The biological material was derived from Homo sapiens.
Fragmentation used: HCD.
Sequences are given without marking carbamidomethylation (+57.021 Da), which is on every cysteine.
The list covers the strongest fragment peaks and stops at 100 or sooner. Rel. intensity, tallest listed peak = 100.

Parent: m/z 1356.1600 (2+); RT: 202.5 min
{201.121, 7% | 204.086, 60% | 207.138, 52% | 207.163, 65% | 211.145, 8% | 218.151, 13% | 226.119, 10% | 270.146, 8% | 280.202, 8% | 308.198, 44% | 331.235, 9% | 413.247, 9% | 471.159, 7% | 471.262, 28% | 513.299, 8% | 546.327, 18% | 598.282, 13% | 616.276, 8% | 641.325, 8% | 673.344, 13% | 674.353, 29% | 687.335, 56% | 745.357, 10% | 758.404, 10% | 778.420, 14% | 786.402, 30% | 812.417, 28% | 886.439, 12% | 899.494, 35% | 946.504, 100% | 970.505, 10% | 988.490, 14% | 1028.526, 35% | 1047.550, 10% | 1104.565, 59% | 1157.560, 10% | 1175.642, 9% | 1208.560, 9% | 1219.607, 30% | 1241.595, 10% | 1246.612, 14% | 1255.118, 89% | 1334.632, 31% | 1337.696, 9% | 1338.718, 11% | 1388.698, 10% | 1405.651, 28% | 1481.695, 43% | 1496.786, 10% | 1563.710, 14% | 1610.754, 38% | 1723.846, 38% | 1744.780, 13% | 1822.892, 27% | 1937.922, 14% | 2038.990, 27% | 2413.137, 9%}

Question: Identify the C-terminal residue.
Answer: K, that is, lysine.

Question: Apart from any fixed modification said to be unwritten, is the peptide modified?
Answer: No modifications to list.

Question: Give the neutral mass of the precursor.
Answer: 2710.305 Da, obtained as 2 × (m/z − 1.00728).

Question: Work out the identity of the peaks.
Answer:
- 218.15: y_2
- 331.24: y_3
- 546.33: y_5
- 778.42: y_7
- 946.50: y_9
- 1047.55: y_10
- 1104.57: y_11
- 1219.61: y_12
- 1334.63: y_13
- 1481.70: y_14
- 1610.75: y_15
- 1723.85: y_16
- 1822.89: y_17
- 1937.92: y_18
- 2038.99: y_19
- 1255.12: y_23^2
- 673.34: b_6
- 988.49: b_9
- 201.12: y_2-NH3
- 1246.61: y_23-NH3^2
- 211.15: internal PI
- 270.15: internal TPA
- 308.20: internal PPI
- 471.26: internal PPIY
- 616.28: internal PATMSQ
- 687.34: internal PPIYTD

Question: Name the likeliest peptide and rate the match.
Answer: MAPPIYTDVLEFDDGTPATMSQIAK - secure

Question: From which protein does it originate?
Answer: Cytochrome c1, heme protein, mitochondrial (CYC1, P08574), residues 244 to 268.